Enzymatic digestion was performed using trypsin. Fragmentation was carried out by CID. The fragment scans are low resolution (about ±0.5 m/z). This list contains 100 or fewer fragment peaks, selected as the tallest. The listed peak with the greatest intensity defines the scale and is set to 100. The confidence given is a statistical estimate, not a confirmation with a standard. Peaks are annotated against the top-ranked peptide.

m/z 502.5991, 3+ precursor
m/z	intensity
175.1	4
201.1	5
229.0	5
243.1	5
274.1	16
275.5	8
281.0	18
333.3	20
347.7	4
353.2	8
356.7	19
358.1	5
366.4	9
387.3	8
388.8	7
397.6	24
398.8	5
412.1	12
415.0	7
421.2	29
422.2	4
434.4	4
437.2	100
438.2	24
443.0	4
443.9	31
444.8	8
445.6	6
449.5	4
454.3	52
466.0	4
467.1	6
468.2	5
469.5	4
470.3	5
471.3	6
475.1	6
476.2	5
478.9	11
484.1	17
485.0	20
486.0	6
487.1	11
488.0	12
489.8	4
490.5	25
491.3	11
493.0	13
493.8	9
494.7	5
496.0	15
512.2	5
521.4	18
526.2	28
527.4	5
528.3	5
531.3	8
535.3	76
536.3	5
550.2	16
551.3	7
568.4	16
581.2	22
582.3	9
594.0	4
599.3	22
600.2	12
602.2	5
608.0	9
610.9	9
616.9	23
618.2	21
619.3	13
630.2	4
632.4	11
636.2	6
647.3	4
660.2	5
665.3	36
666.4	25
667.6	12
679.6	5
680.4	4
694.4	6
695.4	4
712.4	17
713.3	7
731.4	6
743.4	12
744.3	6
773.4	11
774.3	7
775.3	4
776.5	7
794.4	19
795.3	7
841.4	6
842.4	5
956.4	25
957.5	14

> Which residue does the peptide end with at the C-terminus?
Arginine (R).

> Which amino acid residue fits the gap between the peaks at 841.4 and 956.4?
A difference of 115.0 is observed; it matches aspartate (D), residue mass 115.0.

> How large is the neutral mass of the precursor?
1504.775 Da = 3 × (m/z − 1.00728).

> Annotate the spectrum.
y1 +R at 175.1; y2 +V at 274.1; y3 +Y at 437.2; y4 +I at 550.2; y5 +D at 665.3; y5++ at 333.3; y6 +E at 794.4; y6++ at 397.6; y7++ +L at 454.3; y9++ +DI at 568.4; y10++ +Q at 632.4; b2 +EI at 243.1; b5 +QDI at 599.3; b6 +L at 712.4; b6++ at 356.7; b7 +E at 841.4; b7++ at 421.2; b8 +D at 956.4; b8++ at 478.9; b9++ +I at 535.3; b10++ +Y at 616.9; y5-H2O at 647.3; b3-H2O at 353.2; b5-H2O at 581.2; b6-H2O at 694.4; b9-H2O++ at 526.2; b10-H2O++ at 608.0; y3 M+1 at 438.2; y4 M+1 at 551.3; b5-H2O M+1 at 582.3; b6 M+1 at 713.3; y6 M+1 at 795.3; b8 M+1 at 957.5

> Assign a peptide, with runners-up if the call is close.
EIQDILEDIYVR
Certainty: 99%

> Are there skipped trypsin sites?
Zero.